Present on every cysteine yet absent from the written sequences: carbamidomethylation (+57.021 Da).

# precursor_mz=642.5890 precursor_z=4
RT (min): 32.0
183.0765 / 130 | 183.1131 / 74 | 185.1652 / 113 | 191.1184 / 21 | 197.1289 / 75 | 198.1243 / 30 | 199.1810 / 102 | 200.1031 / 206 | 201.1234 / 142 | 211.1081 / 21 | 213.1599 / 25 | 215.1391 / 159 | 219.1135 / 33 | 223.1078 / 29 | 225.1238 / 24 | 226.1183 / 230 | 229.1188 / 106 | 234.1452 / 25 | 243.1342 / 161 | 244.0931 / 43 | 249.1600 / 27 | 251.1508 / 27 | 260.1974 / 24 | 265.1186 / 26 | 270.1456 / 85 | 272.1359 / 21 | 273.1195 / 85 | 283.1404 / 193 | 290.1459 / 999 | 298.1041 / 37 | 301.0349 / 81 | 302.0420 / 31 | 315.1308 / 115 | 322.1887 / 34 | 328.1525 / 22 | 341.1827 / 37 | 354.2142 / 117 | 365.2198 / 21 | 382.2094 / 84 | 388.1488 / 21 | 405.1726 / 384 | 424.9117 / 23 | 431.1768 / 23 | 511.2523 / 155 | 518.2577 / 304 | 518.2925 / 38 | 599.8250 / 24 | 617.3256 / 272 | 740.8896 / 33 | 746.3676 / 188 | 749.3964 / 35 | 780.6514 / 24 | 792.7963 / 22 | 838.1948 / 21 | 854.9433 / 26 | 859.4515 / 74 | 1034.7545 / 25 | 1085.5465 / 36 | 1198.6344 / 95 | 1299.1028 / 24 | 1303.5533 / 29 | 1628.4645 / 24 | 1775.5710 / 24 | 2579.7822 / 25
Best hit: AQDIAHLQAHLPQGVELEVIDDR (prob. 99%)
Mods: none
Chemical formula: C111H179N33O37
Monoisotopic mass: 2566.3140 Da
Error: +5.0 ppm
Share of listed intensity explained: 80%
Cleavages seen: 12 of 22
Source protein: aminomethyltransferase (gcvT, A0ABR9Z0S1)
Observed mass: 2566.327 Da
Stretches of unproven order: A1-Q2, I4-L7, Q8-H10, P12-G14, V15-E16, D22-R23
Fragment matches: 183.0765 = b2-NH3 | 185.1652 = internal-VI-CO | 198.1243 = internal-PQ-CO | 200.1031 = b2 | 201.1234 = internal-DI-CO | 213.1599 = internal-VI | 215.1391 = internal-EL-CO | 225.1238 = internal-EL-H2O | 226.1183 = internal-PQ | 229.1188 = internal-DI | 243.1342 = internal-EL | 244.0931 = internal-QD | 251.1508 = internal-HL | 272.1359 = y2-H2O | 273.1195 = y2-NH3 | 283.1404 = internal-PQG | 290.1459 = y2 | 298.1041 = b3-NH3 | 315.1308 = b3 | 322.1887 = internal-IAH | 382.2094 = internal-PQGV | 388.1488 = y3-NH3 | 405.1726 = y3 | 511.2523 = internal-PQGVE | 518.2577 = y4 | 599.8250 = b11++ | 617.3256 = y5 | 740.8896 = b14++ | 746.3676 = y6 | 749.3964 = b7 | 854.9433 = b16++ | 859.4515 = y7 | 1085.5465 = b10 | 1198.6344 = b11

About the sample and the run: The sample material stems from Vibrio anguillarum. The proteins underwent trypsin digestion. The measurements used Q Exactive as the mass spectrometer and HCD for fragmentation.